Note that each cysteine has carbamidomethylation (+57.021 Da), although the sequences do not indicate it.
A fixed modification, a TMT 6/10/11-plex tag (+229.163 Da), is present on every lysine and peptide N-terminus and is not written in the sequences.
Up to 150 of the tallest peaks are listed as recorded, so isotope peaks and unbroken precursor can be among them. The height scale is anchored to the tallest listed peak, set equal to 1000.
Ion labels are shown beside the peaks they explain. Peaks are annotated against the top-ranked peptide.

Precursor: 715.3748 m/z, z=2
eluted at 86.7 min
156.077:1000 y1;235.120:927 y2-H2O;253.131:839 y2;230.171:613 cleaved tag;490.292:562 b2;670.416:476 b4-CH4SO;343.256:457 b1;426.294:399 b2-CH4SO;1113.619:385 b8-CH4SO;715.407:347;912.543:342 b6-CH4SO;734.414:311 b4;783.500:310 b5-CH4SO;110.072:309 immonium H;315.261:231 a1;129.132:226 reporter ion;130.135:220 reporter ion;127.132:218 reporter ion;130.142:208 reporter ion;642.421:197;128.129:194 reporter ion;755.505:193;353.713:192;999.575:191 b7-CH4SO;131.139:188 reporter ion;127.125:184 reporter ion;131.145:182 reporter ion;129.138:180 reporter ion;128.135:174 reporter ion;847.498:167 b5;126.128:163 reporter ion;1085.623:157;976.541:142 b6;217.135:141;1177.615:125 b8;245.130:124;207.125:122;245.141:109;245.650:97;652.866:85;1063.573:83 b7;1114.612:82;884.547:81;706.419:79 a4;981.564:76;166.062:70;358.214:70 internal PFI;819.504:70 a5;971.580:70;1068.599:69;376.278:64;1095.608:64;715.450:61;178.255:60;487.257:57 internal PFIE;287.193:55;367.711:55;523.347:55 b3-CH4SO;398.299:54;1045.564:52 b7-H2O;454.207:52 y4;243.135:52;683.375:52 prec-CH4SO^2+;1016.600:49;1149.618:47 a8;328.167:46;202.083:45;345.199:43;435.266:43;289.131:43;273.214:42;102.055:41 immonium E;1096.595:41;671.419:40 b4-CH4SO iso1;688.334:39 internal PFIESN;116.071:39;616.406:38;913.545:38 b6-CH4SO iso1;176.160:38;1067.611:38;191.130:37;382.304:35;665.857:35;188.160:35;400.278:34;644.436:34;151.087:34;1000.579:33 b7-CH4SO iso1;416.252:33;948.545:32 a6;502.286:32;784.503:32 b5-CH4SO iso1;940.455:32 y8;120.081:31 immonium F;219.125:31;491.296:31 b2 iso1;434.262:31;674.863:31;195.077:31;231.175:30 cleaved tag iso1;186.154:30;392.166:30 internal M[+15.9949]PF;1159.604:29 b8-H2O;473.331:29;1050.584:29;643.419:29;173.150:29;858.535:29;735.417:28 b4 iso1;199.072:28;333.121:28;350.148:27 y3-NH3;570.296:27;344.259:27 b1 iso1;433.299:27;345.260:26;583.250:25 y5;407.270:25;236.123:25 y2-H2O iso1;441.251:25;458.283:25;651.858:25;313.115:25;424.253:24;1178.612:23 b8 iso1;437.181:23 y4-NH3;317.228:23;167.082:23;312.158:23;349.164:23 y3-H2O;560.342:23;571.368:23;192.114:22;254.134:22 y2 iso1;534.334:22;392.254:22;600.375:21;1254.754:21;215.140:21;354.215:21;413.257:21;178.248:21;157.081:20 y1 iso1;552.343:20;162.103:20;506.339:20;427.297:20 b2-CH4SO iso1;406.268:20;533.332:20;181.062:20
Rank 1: LM[+15.9949]PFIESNPH, 99%
Molecular formula: C62[13C]4H101N14[15N]O18S | Calculated monoisotopic mass: 1428.7274 Da | Bonds covered: 8 of 9 | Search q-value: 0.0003 | Protein: Electron-transferring-flavoprotein dehydrogenase (Dhaf_2774, B8FX79) | Protein positions: 365-374 | Termini: one end was not made by the enzyme | Residues whose order the peaks leave open: P3-F4

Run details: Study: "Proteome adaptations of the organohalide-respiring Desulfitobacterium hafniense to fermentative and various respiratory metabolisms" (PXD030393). The sample analysed here came from Desulfitobacterium hafniense DCB-2. Conditions of this sample: strain: DCB-2; material: cells; extract: OFF-Gel peptide fraction; fraction: 06. The digestion used trypsin. MS2 spectra: HCD, acquired on Orbitrap Fusion Lumos.